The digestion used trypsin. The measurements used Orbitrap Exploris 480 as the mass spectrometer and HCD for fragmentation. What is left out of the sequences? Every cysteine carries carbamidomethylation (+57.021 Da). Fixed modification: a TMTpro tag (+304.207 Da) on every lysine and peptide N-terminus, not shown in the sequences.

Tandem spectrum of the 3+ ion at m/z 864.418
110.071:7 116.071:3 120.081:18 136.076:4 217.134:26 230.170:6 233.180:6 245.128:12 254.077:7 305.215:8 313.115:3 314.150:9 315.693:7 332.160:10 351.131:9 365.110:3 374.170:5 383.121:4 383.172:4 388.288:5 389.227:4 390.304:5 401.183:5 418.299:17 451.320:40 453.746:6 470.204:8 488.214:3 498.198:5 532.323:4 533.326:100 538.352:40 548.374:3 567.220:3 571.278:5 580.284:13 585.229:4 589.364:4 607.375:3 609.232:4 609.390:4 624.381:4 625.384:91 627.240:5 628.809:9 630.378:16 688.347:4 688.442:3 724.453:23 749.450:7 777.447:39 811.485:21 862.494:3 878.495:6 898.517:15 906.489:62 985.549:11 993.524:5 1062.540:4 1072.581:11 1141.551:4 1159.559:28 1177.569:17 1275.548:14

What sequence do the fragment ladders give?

Since the precursor at m/z 864.418 has charge 3+, its neutral mass is 2590.232 Da.

For the y series, read from the C-terminus and start from water plus a proton (19.018):
y1 451.320: +432.302 = K(+304.21)
y2 538.352: +87.032 = S
y3 625.384: +87.032 = S
y4 724.453: +99.069 = V
y5 811.485: +87.032 = S
y6 898.517: +87.032 = S
y7 985.549: +87.032 = S
y8 1072.581: +87.032 = S
Whole peptide (MH+) minus the last y ion: 1518.66 = a gap, left open

b series | from N-terminus | start H+ (1.007):
b1 418.299: +417.292 = L/I with the terminal +304.21
b2 533.326: +115.027 = D
b3 630.378: +97.052 = P
b4 777.447: +147.069 = F
b5 906.489: +129.042 = E
b6 993.524: +87.035 = S
b 1275.548: +282.024 = a gap, left open

From b 1275.548, y 1072.581 and the neutral mass: 244.12 = possibly F + P, or L/I + M

That gives LDPFES[282.024 Da][244.12 Da]SSSSVSSK; these steps do not settle the rest. L stands for leucine or isoleucine, which have the same mass.

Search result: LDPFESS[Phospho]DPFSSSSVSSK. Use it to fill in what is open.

282.024: S[Phospho]D, 282.025 by calculation
244.12: PF, 244.121 by calculation
Its calculated mass is 2590.234 Da, and the precursor gives 2590.232.

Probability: 0.95
Fragment annotation:
120.08: F immonium
217.13: int. PF-CO
245.13: int. PF
305.22: cleaved tag
314.15: int. PFS-H2O
332.16: int. PFS
374.17: int. PFE
390.30: a1
418.30: b1
451.32: y1
533.33: b2
538.35: y2
607.38: y3-H2O
625.38: y3
630.38: b3
724.45: y4
749.45: a4
777.45: b4
811.49: y5
878.50: a5
898.52: y6
906.49: b5
985.55: y7
993.52: b6
1062.54: b7-H3PO4
1072.58: y8
1177.57: b8-H3PO4
1275.55: b8